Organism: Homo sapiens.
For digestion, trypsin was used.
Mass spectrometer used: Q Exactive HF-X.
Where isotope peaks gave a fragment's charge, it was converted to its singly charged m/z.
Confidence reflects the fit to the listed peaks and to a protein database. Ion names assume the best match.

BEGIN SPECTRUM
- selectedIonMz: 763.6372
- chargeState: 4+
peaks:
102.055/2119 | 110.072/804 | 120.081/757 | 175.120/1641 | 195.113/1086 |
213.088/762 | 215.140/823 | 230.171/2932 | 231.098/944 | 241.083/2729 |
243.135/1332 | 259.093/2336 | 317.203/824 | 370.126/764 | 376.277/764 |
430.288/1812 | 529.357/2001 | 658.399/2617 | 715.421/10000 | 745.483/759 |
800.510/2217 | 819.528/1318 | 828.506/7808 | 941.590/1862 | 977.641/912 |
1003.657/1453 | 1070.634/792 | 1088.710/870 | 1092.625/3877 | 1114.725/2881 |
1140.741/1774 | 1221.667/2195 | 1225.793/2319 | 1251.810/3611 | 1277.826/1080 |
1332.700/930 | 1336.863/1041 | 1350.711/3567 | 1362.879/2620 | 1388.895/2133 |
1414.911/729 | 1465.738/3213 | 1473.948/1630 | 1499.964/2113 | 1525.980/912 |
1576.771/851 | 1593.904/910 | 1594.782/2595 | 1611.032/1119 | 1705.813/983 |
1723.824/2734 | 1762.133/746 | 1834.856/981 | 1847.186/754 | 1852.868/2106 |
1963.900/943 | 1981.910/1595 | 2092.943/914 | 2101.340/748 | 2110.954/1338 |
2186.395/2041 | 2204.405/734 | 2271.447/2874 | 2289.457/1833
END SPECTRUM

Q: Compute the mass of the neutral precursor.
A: 3050.520 Da = 4 × (m/z − 1.00728).

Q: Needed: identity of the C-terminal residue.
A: That is arginine (R).

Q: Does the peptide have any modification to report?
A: Yes, a TMT 6/10/11-plex tag on the N-terminus and a TMT 6/10/11-plex tag on K22.

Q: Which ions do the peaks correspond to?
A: {"175.120": "y1 +R", "819.528": "y5", "1092.625": "y8 +GSE", "1221.667": "y9 +E", "1350.711": "y10 +E", "1465.738": "y11 +D", "1594.782": "y12 +E", "1723.824": "y13 +E", "1852.868": "y14 +E", "1981.910": "y15 +E", "2110.954": "y16 +E", "317.203": "b1 +(+229.16)-S", "430.288": "b2 +I", "529.357": "b3 +V", "658.399": "b4 +E", "715.421": "b5 +G", "828.506": "b6 +I", "941.590": "b7 +I", "1070.634": "b8 +E", "1332.700": "y10-H2O", "1576.771": "y12-H2O", "1705.813": "y13-H2O", "1834.856": "y14-H2O", "1963.900": "y15-H2O", "2092.943": "y16-H2O", "800.510": "a6", "215.140": "int IE-CO", "231.098": "int EE-CO", "241.083": "int EE-H2O", "243.135": "int IE", "259.093": "int EE", "102.055": "Imm-E", "230.171": "intact tag"}

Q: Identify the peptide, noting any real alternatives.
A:
1) (+229.16)-SIVEGIIEEEEEDEEGSESISK(+229.16)R | near certain

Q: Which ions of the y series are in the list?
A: y1, y5, y8, y9, y10, y11, y12, y13, y14, y15 and y16.

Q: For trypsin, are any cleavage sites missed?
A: n = 1; after K22.

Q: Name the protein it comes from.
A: Protein phosphatase methylesterase 1 (PPME1, Q9Y570), residues 249 to 271.

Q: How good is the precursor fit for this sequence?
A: Calculated m/z: 763.6369; error: +0.4 ppm.